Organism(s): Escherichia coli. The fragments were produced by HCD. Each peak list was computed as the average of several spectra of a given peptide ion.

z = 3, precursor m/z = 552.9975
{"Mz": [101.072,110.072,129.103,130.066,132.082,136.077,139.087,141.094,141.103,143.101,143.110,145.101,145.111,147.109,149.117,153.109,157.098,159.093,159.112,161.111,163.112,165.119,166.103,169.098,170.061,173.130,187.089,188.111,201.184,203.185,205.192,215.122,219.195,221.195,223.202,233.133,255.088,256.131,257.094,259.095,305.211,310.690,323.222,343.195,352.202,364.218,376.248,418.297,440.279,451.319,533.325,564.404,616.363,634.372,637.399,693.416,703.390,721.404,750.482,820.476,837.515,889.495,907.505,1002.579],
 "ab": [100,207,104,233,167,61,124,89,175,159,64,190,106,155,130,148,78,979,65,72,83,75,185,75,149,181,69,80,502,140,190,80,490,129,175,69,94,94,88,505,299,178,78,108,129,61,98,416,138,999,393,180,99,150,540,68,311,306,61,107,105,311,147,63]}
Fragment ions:
y1 451.319
y2 637.399
y3 750.482
y4 837.515
b1 418.297
b2 533.325
b3 634.372
b4 721.404
b5 820.476
b6 907.505
y2-NH3²⁺ 310.690
b3-H2O 616.363
b4-H2O 703.390
b6-H2O 889.495
b7-H2O 1002.579
a4 693.416
imm(W) 159.093
intact tag 305.211
Proposed peptide: (itraq8)-IDTSVSLWK(itraq8)
ID confidence: confident, 99%
Also possible: none
Mods: an iTRAQ 8-plex tag on the N-terminus and an iTRAQ 8-plex tag on K9; Calculated monoisotopic mass: 1655.9708 Da; Intensity explained: 45%; Protein match: Formate dehydrogenase, nitrate-inducible, iron-sulfur subunit (fdnH, P0AAJ3); Protein positions: 246-254; Protein's organism: Escherichia coli